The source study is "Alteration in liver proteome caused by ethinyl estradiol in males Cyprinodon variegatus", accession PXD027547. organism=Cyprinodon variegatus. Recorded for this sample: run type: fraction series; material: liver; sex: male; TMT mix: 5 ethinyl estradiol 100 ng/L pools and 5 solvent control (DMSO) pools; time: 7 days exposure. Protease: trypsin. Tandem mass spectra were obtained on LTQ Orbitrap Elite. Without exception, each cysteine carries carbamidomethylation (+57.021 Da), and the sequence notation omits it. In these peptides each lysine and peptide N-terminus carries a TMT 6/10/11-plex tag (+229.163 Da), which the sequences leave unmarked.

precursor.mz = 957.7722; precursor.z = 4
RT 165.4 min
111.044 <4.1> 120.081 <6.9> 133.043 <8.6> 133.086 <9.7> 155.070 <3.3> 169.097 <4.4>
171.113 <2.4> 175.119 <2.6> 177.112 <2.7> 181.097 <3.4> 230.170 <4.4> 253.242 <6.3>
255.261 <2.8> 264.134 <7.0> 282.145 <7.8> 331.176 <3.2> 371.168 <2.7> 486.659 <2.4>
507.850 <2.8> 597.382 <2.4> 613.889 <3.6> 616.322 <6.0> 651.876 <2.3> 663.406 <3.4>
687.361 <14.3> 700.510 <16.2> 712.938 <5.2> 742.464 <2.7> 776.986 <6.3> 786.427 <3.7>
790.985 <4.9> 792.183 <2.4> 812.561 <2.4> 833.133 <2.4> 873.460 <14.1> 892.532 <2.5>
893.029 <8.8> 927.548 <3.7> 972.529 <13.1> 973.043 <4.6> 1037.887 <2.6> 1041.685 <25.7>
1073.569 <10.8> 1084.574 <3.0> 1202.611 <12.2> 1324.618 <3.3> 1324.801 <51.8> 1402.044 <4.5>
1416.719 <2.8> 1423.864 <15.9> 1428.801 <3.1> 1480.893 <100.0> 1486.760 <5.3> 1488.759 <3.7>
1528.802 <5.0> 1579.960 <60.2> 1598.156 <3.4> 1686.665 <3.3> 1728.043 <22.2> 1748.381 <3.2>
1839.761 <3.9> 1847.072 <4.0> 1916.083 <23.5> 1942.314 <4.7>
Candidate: LKPPFPADVGVFGCPTTVANVETVSVAPAICR, high
Mods: only the fixed ones; Molecular formula: C167[13C]8H281N41[15N]2O48S2; Monoisotopic mass: 3827.0520 Da; Precursor error: +2.0 ppm; Share of listed intensity explained: 65%; Bonds covered: 16 of 31; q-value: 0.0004; Taxon: Cyprinodon variegatus
Peak identities:
mz,ion
120.081,immonium F
133.043,immonium C(cam)
169.097,internal-PA
171.113,internal-VA
175.119,y1
230.170,intact tag
616.322,y5
687.361,y6
700.510,b2
786.427,y7
873.460,y8
892.532,b13++
972.529,y9
1041.685,b5
1073.569,y10
1202.611,y11
1324.801,b8
1423.864,b9
1480.893,b10
1486.760,y14
1579.960,b11